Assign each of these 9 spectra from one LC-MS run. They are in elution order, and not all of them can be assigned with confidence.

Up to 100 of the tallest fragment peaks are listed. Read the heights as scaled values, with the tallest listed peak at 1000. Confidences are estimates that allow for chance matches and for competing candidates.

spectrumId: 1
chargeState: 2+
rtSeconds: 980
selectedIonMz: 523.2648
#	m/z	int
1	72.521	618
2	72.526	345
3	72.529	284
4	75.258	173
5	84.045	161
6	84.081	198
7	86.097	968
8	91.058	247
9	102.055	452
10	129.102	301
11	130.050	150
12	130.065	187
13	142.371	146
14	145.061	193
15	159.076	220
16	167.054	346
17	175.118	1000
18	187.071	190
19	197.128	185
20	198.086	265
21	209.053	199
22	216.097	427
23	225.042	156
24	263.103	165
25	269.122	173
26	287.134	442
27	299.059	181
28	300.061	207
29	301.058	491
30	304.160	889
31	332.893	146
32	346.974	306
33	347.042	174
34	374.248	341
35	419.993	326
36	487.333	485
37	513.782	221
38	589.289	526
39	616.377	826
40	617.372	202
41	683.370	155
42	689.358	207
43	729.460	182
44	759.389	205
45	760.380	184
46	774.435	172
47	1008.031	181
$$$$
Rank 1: ASGAAVAVDER
Confidence: 99%
Next best: none close
Bonds covered: 6 of 10
Fragment ions:
84.045  immonium E-H2O
102.055  immonium E
159.076  b2
175.118  y1
198.086  b3-H2O
216.097  b3
269.122  b4-H2O
287.134  b4
304.160  y2
589.289  y5
759.389  y7
Probably co-isolated: EGEIEIAKR/2 at m/z 522.79, with b2 187.071, y3 374.248, y4 487.333, y5 616.377, y6 729.460

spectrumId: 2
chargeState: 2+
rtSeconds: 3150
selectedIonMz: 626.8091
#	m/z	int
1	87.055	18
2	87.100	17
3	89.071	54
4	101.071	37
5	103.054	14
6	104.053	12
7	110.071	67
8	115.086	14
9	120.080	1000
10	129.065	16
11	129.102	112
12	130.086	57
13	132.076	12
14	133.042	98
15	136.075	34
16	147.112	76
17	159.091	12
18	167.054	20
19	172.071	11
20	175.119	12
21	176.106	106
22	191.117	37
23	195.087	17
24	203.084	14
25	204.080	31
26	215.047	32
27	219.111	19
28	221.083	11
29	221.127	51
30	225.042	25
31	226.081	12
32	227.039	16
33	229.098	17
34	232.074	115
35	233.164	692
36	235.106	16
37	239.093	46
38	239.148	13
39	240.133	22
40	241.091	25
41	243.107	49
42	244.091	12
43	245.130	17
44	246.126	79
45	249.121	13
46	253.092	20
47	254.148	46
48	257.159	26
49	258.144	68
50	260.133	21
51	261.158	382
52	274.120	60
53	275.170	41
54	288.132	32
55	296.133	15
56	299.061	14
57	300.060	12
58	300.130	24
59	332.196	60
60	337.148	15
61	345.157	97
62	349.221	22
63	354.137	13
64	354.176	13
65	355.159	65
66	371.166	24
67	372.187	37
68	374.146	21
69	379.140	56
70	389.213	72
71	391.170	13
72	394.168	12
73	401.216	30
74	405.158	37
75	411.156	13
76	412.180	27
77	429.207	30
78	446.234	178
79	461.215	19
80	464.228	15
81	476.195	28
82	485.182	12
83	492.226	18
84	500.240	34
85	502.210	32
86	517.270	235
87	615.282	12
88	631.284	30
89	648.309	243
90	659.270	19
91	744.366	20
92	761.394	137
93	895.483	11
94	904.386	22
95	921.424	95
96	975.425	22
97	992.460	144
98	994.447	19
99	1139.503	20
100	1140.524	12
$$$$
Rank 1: LFAC(cam)LMAGNQK
Confidence: 99%
Next best: none close
Bonds covered: 9 of 10
Fragment ions:
87.055  immonium N
101.071  immonium Q
104.053  immonium M
120.080  immonium F
129.065  internal-AG
129.102  y1-H2O
130.086  y1-NH3
133.042  immonium C(cam)
147.112  y1
172.071  internal-GN
191.117  internal-FA-CO
203.084  internal-MA
204.080  internal-AC(cam)-CO
219.111  internal-FA
232.074  internal-AC(cam)
233.164  a2
243.107  internal-NQ
245.130  internal-LM
246.126  internal-C(cam)L-CO
257.159  y2-H2O
258.144  y2-NH3
261.158  b2
274.120  internal-C(cam)L
275.170  y2
300.130  internal-GNQ
332.196  b3
345.157  internal-AC(cam)L
371.166  internal-AGNQ
372.187  y3-NH3
374.146  internal-MAGN
379.140  internal-FAC(cam)
389.213  y3
405.158  internal-C(cam)LM
429.207  y4-NH3
446.234  y4
461.215  y8^2+
464.228  a4
476.195  internal-AC(cam)LM
492.226  b4
500.240  y5-NH3
517.270  y5
631.284  y6-NH3
648.309  y6
744.366  y7-NH3
761.394  y7
921.424  y8
975.425  y9-NH3
992.460  y9

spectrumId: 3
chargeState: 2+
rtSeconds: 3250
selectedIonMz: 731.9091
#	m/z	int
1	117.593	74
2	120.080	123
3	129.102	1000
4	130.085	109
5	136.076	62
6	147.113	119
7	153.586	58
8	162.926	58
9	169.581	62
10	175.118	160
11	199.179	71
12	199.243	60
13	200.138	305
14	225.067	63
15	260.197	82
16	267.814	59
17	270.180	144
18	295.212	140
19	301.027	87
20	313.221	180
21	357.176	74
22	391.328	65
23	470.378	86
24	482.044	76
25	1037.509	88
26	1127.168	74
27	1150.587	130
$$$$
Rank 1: AKLIEEYQEVLK
Confidence: 90%
Next best: none close
Bonds covered: 5 of 11
Fragment ions:
129.102  y1-H2O
130.085  y1-NH3
136.076  immonium Y
147.113  y1
200.138  b2
260.197  y2
295.212  b3-H2O
313.221  b3
357.176  internal-QEV
1037.509  y8
1150.587  y9

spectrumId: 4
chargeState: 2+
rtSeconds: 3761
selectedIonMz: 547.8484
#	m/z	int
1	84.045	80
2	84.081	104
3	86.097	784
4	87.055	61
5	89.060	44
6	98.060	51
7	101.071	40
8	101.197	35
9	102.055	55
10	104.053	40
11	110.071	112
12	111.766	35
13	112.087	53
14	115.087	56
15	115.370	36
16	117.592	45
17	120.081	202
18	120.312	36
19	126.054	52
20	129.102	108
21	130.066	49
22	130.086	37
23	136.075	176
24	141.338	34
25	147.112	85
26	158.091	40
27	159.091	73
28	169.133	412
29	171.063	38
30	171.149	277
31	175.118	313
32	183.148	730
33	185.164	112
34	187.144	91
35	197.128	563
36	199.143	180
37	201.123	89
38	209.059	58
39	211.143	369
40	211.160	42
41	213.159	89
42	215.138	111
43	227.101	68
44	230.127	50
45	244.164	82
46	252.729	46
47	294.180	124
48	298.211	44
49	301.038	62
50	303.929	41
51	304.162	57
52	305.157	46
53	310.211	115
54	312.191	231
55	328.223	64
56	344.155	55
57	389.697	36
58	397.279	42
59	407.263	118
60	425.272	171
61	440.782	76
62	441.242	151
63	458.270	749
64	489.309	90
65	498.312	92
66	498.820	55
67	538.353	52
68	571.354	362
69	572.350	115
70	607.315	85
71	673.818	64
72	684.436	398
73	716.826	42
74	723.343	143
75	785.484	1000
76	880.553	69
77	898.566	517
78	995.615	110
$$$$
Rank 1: VPLTLIPSVR
Confidence: 99%
Next best: none close
Bonds covered: 7 of 9
Fragment ions:
86.097  immonium L/I
112.087  immonium R-NH3
158.091  y1-NH3
169.133  a2
175.118  y1
183.148  internal-PL-CO
187.144  internal-LT-CO
197.128  b2
211.143  internal-PL
215.138  internal-LT
294.180  internal-PLT-H2O
310.211  b3
312.191  internal-PLT
328.223  internal-LTL
425.272  internal-PLTL
440.782  y8-H2O^2+
441.242  y4-NH3
458.270  y4
489.309  y9-H2O^2+
498.312  y9^2+
538.353  internal-PLTLI
571.354  y5
684.436  y6
785.484  y7
880.553  y8-H2O
898.566  y8
995.615  y9

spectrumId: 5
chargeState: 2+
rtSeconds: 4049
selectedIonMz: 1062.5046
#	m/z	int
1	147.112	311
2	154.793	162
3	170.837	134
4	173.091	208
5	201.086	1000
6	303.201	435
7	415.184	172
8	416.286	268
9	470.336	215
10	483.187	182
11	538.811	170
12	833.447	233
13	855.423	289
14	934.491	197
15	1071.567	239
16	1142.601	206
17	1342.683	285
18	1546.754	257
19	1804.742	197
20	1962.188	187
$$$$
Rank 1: AEVDYGFAEAHTTMGQIGVK
Confidence: 99%
Next best: none close
Bonds covered: 11 of 19
Fragment ions:
147.112  y1
173.091  a2
201.086  b2
303.201  y3
415.184  b4
416.286  y4
483.187  internal-DYGF
833.447  y8
855.423  y16^2+
934.491  y9
1071.567  y10
1142.601  y11
1342.683  y13
1546.754  y15

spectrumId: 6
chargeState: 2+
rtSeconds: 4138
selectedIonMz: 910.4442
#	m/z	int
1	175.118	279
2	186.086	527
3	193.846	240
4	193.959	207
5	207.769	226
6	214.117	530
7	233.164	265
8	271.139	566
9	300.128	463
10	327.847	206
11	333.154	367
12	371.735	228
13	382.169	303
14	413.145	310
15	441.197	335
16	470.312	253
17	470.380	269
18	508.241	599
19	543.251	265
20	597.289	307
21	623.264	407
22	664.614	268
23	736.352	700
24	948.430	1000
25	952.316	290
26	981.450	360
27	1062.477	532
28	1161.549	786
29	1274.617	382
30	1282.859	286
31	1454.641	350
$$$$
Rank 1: VNGQFIVNPDLDTMEK
Confidence: 99%
Next best: none close
Bonds covered: 9 of 15
Fragment ions:
186.086  internal-GQ
214.117  b2
271.139  b3
300.128  internal-NGQ
333.154  internal-GQF
382.169  b4-NH3
441.197  internal-PDLD
508.241  y4
623.264  y5
736.352  y6
948.430  y8
1062.477  y9
1161.549  y10
1274.617  y11

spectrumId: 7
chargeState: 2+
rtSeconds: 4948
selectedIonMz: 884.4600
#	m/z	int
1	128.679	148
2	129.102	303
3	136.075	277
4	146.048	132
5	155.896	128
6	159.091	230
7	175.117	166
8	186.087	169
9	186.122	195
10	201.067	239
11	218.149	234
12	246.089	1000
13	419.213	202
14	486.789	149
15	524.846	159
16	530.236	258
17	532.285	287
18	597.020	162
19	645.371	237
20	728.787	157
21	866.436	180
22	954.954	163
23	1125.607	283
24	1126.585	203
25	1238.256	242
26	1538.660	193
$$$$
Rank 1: MNVGQILETHLGWAAK
Confidence: 90%
Next best: none close
Bonds covered: 6 of 15
Fragment ions:
129.102  y1-H2O
159.091  immonium W
186.087  internal-GQ
218.149  y2
246.089  b2
530.236  b5
532.285  y5
645.371  y6
1125.607  y10

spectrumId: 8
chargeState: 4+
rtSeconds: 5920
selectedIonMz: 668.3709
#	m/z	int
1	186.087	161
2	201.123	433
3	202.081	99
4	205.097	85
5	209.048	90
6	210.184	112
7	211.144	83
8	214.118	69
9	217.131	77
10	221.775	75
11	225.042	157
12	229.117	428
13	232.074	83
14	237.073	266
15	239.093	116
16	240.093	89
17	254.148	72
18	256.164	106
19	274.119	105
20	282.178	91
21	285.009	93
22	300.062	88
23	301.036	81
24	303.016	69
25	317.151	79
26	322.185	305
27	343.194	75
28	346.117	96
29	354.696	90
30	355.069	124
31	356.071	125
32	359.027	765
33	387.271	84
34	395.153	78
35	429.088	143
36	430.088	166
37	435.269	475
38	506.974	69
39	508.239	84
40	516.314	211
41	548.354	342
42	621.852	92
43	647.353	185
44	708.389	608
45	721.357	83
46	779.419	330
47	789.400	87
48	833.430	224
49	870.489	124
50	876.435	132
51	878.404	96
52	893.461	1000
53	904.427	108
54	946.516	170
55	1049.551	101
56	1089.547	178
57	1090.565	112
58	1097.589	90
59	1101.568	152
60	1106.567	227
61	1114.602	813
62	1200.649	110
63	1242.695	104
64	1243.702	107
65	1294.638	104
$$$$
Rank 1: VEIARPGFLNMTVKPALWMEVLR
Confidence: 90%
Next best: none close
Bonds covered: 9 of 22
Fragment ions:
201.123  a2
229.117  b2
282.178  internal-PAL
387.271  y3
516.314  y4
621.852  y10^2+
647.353  y5
833.430  y6
870.489  b8
946.516  y7
1114.602  y9
1242.695  y10
1243.702  y10 isotope
Probably co-isolated: AALSNSFGFGGVNAC(cam)LIFR/3 at m/z 667.67, with b3 256.164, y2 322.185, b4 343.194, y3 435.269, y4 548.354, y6 779.419, y7 893.461, y9 1049.551, y10 1106.567

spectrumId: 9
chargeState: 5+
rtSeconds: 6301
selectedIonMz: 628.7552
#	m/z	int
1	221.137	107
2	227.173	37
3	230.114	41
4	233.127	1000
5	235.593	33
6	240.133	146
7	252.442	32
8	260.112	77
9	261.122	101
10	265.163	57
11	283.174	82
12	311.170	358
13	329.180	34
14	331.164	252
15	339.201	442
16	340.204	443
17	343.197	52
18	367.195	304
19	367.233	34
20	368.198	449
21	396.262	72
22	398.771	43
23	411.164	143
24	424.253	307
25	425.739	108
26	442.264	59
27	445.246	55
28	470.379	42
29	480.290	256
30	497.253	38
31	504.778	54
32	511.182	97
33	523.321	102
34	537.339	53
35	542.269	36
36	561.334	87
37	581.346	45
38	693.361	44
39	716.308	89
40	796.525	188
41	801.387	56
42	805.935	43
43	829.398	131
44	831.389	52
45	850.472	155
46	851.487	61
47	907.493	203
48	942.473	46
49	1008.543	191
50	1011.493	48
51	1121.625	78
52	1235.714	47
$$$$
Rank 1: LVPAAAIPPGMFEGLLSAAVLLTGPTATPHVK
Confidence: 60%
Next best: none close
Fragment ions:
425.739  y8^2+
445.246  y9-H2O^2+
480.290  y4
504.778  y10^2+
523.321  b6
850.472  y8
907.493  y9
1008.543  y10
1121.625  y11

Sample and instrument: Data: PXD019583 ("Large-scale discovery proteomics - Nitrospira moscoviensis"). Species: Nitrospira moscoviensis. Recorded for this sample: run type: fraction series; strain: M-1; genome: NZ_CP011801.1; material: cells; medium: NOB mineral salts medium with nitrite; setting: membrane bioreactor, steady state; extract: soluble protein fraction, high pH reversed-phase fractionated; fraction: high pH fraction 8. Enzymatic digestion was performed using trypsin. Acquisition instrument: Q Exactive.